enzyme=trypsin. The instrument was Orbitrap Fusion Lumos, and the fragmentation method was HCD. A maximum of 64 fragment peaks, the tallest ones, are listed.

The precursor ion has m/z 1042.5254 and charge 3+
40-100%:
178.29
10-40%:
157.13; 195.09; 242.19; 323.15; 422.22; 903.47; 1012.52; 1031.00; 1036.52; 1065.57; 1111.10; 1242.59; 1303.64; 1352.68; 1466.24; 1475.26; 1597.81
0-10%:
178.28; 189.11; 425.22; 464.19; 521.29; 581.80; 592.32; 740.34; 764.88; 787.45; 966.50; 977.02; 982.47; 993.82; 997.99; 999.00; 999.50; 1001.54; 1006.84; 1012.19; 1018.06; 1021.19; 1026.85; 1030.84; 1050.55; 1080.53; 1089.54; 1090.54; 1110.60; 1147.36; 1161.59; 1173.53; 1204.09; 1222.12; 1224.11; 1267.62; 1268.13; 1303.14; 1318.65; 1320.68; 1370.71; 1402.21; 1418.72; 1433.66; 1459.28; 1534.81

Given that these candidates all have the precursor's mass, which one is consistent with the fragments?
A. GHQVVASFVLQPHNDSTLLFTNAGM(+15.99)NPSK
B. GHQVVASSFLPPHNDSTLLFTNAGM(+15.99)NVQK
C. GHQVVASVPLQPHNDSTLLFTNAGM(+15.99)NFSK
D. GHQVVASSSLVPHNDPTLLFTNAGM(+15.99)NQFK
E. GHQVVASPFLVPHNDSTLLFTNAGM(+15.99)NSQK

Option D: GHQVVASSSLVPHNDPTLLFTNAGM(+15.99)NQFK.

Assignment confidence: 99%
Fragment matches: b2 (195.09), b3 (323.15), b4 (422.22), int PHND (464.19), b5 (521.29), b6 (592.32), y6 (740.34), b15^2 (764.88), b10 (966.50), b19^2 (977.02), y17^2 (982.47), y18-CH4SO^2 (999.00), y18-CH4SO^2 13C (999.50), p-CH4SO^3 (1021.19), y18^2 (1031.00), p-H2O^3 (1036.52), b20^2 (1050.55), b11 (1065.57), y19^2 (1080.53), y10 (1173.53), b24^2 (1222.12), y22^2 (1224.11), y23^2 (1267.62), y23^2 13C (1268.13), y24^2 (1303.14), y24^2 13C (1303.64), b26^2 (1352.68), y26^2 (1402.21), y27^2 (1466.24), y14 (1597.81)